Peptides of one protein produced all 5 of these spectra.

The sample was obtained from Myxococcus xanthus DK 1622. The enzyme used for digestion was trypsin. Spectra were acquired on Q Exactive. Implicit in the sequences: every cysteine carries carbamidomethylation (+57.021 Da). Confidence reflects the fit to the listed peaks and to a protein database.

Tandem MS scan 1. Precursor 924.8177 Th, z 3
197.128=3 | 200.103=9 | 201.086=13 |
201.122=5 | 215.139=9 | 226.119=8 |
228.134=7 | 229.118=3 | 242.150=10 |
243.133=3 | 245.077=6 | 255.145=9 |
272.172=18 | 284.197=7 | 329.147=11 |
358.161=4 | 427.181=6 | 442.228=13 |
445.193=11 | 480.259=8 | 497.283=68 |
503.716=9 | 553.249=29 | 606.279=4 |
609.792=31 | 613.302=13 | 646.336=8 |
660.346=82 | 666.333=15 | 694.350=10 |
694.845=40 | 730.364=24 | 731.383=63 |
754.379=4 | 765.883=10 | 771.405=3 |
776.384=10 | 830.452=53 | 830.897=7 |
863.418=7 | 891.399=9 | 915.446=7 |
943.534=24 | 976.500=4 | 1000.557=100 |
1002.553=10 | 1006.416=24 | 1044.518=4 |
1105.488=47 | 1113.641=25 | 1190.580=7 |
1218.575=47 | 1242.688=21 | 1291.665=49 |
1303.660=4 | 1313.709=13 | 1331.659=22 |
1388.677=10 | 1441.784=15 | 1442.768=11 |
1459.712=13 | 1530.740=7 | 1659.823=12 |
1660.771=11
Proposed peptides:
  RNDQVYDDVILGAAEIGIVAYPQPR, near certain, 99%
Ion assignments:
y2 272.172
y4 497.283
y5 660.346
y6 731.383
y7 830.452
y8 943.534
y9 1000.557
y10 1113.641
y11 1242.688
y12 1313.709
y14 1441.784
b5 613.302
b7 891.399
b8 1006.416
b8²⁺ 503.716
b9 1105.488
b9²⁺ 553.249
b10 1218.575
b10²⁺ 609.792
b11 1331.659
b11²⁺ 666.333
b12 1388.677
b12²⁺ 694.845
b13 1459.712
b13²⁺ 730.364
b14 1530.740
b14²⁺ 765.883
b17²⁺ 915.446
y2-NH3 255.145
y4-NH3 480.259
a10 1190.580
a11 1303.660
internal-GAA 200.103
internal-AE 201.086
internal-EI-CO 215.139
internal-PQ 226.119
internal-QV 228.134
internal-LGA 242.150
internal-EI 243.133
internal-ILG 284.197
internal-GAAE 329.147

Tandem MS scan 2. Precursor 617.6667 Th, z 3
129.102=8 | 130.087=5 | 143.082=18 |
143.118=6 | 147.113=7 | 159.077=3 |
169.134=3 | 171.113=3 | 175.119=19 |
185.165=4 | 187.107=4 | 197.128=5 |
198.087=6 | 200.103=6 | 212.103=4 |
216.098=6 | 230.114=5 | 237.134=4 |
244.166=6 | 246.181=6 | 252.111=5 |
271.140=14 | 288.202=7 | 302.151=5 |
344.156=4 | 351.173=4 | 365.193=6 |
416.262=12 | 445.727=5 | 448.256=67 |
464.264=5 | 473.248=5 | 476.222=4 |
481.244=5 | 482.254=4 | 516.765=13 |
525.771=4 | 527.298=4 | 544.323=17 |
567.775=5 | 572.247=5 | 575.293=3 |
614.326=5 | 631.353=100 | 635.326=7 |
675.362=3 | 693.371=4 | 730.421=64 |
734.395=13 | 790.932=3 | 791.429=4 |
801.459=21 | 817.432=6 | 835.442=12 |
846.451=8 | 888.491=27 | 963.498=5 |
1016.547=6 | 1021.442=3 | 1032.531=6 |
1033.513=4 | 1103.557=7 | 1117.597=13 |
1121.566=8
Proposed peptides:
  AAQLNHVTQSAVSQQIR, near certain, 99%
Ion assignments:
y1 175.119
y2 288.202
y3 416.262
y4 544.323
y5 631.353
y6 730.421
y7 801.459
y8 888.491
y9 1016.547
y10 1117.597
y14²⁺ 790.932
b2 143.082
b3 271.140
b6 635.326
b7 734.395
b8 835.442
b9 963.498
b9²⁺ 482.254
b10²⁺ 525.771
b11 1121.566
y4-NH3 527.298
y5-NH3 614.326
y15-NH3²⁺ 846.451
b5-NH3 481.244
b8-H2O 817.432
b9-H2O²⁺ 473.248
b10-H2O 1032.531
b10-NH3 1033.513
b10-H2O²⁺ 516.765
b11-H2O 1103.557
internal-AV-CO 143.118
internal-SA 159.077
internal-AV 171.113
internal-VS 187.107
internal-QS-H2O 198.087
internal-AQ 200.103
internal-TQ-H2O 212.103
internal-QS 216.098
internal-TQ 230.114
internal-HV 237.134
internal-NH 252.111
internal-SQQ 344.156
internal-LNH 365.193
internal-LNHV 464.264
y14²⁺ iso1 791.429

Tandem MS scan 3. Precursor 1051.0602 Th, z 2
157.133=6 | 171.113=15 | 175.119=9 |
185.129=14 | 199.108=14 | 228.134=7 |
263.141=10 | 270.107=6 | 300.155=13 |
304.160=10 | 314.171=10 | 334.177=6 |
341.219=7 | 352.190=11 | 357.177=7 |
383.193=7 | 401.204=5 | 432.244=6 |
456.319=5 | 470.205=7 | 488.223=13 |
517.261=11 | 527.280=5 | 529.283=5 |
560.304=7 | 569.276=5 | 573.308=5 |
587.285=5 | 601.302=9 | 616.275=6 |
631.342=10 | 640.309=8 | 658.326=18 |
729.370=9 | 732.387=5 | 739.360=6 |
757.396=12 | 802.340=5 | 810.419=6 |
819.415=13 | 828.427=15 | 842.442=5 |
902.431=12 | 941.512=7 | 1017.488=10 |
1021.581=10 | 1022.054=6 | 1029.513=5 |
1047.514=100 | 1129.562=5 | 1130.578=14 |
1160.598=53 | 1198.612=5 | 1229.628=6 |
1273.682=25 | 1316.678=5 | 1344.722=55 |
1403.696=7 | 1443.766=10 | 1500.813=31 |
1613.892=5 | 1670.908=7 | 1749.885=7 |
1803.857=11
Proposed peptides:
  AVEMGLGVAILPMSTAQGEVK, near certain, 99%
Ion assignments:
y4 432.244
y5 560.304
y6 631.342
y7 732.387
y8 819.415
y10 1047.514
y11 1160.598
y12 1273.682
y13 1344.722
y14 1443.766
y15 1500.813
y16 1613.892
y17 1670.908
b2 171.113
b3 300.155
b5 488.223
b6 601.302
b7 658.326
b8 757.396
b9 828.427
b10 941.512
y10-H2O 1029.513
b5-H2O 470.205
b7-H2O 640.309
b9-H2O 810.419
a6 573.308
internal-AI-CO 157.133
internal-AI 185.129
internal-GLG 228.134
internal-LGVA 341.219
internal-PMSTAQ 616.275

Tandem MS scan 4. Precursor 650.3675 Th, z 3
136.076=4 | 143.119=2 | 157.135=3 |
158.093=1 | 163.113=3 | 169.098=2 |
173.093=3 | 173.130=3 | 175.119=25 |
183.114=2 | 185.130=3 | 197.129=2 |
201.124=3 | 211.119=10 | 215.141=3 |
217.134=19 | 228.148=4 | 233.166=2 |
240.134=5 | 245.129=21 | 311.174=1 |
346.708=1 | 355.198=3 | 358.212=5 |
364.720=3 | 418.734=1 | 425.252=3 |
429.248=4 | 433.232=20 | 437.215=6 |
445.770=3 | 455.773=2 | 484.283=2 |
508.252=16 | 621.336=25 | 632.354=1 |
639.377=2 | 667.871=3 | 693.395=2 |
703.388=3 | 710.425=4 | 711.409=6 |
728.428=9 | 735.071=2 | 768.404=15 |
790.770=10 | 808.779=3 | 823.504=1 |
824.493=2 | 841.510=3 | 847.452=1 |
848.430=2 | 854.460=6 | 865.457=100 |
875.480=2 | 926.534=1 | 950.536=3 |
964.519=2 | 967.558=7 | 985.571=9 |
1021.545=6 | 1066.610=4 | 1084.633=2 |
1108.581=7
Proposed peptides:
  QKVSLTALSGVPFIAFDR, near certain, 99%
Ion assignments:
y1 175.119
y3 437.215
y4 508.252
y5 621.336
y5²⁺ 311.174
y6 768.404
y7 865.457
y7²⁺ 433.232
y8 964.519
y9 1021.545
y10 1108.581
b7 728.428
b7²⁺ 364.720
b8 841.510
b10 985.571
b11 1084.633
y1-NH3 158.093
y7-H2O 847.452
y7-NH3 848.430
b2-NH3 240.134
b4-H2O 425.252
b6-H2O 639.377
b7-H2O 710.425
b7-NH3 711.409
b8-H2O 823.504
b8-NH3 824.493
b9-H2O²⁺ 455.773
b10-H2O 967.558
b10-H2O²⁺ 484.283
internal-AL-CO 157.135
internal-TA 173.093
internal-SL-CO 173.130
internal-SL-H2O 183.114
internal-AL 185.130
internal-VP 197.129
internal-SL 201.124
internal-LT 215.141
internal-PF-CO 217.134
internal-PF 245.129
internal-PFI 358.212
internal-PFIA 429.248

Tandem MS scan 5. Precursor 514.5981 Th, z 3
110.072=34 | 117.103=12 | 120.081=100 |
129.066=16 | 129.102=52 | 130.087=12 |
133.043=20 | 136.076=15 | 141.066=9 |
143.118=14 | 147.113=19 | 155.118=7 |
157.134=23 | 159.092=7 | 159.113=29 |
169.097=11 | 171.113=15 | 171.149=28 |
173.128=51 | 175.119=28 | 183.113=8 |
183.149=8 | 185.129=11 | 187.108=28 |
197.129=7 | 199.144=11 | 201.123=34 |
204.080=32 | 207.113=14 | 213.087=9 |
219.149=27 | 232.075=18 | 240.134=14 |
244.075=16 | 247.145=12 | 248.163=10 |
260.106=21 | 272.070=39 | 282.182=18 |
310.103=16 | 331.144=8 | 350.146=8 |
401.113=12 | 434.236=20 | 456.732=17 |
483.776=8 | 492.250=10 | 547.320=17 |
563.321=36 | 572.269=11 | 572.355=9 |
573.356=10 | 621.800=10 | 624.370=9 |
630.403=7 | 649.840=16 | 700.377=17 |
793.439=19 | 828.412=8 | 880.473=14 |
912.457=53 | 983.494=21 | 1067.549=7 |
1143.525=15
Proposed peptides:
  LSVVCAPDHPFATK, near certain, 99%
Ion assignments:
y1 147.113
y2 248.163
y5 563.321
y6 700.377
y8 912.457
y8²⁺ 456.732
y9 983.494
y9²⁺ 492.250
y10 1143.525
y10²⁺ 572.269
y11²⁺ 621.800
b2 201.123
y1-H2O 129.102
y1-NH3 130.087
b2-H2O 183.113
b3-H2O 282.182
a2 173.128
internal-VCA 331.144
internal-PDH 350.146
Imm-H 110.072
Imm-F 120.081
Imm-C(cam) 133.043

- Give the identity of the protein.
  Transcriptional regulator, LysR family (MXAN_1402, Q1DCG4).

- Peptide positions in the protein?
  AAQLNHVTQSAVSQQIR (21-37), RNDQVYDDVILGAAEIGIVAYPQPR (128-152), LSVVCAPDHPFATK (165-178), QKVSLTALSGVPFIAFDR (179-196), AVEMGLGVAILPMSTAQGEVK (230-250).

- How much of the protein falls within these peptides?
  Together they cover 95 out of 302 residues (31%).